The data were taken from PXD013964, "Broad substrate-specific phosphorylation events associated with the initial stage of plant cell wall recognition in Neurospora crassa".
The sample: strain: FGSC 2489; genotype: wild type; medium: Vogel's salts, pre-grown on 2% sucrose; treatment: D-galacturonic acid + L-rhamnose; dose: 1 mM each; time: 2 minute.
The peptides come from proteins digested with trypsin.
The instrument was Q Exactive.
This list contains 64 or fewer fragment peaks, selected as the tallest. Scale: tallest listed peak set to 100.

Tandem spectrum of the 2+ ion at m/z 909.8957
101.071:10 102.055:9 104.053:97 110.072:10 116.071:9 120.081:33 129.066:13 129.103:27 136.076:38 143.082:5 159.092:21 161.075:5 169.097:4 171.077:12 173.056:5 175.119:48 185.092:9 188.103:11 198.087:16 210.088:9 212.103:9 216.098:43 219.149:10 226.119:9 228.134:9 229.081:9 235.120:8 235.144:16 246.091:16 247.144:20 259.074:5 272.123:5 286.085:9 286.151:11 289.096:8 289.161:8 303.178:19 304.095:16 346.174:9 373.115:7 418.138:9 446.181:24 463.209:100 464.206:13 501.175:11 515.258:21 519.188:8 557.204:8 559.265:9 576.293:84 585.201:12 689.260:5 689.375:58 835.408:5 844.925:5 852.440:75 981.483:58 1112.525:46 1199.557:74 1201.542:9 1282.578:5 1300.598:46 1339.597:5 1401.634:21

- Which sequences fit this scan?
  DGMNTTSMEYIIC[+57.0215]QR (0.99)

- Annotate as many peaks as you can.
  101.07 immonium Q, 102.06 immonium E, 104.05 immonium M, 136.08 immonium Y, 173.06 b2, 175.12 y1, 188.10 int. NT-CO, 198.09 int. NT-H2O, 216.10 int. NT, 246.09 int. MN, 286.09 b3-H2O, 286.15 y2-NH3, 289.10 int. C[+57.0215]Q, 303.18 y2, 304.10 b3, 418.14 b4, 446.18 y3-NH3, 463.21 y3, 501.18 b5-H2O, 519.19 b5, 559.27 y4-NH3, 576.29 y4, 689.26 b7-H2O, 689.38 y5, 835.41 y6-NH3, 852.44 y6, 981.48 y7, 1112.53 y8, 1199.56 y9, 1300.60 y10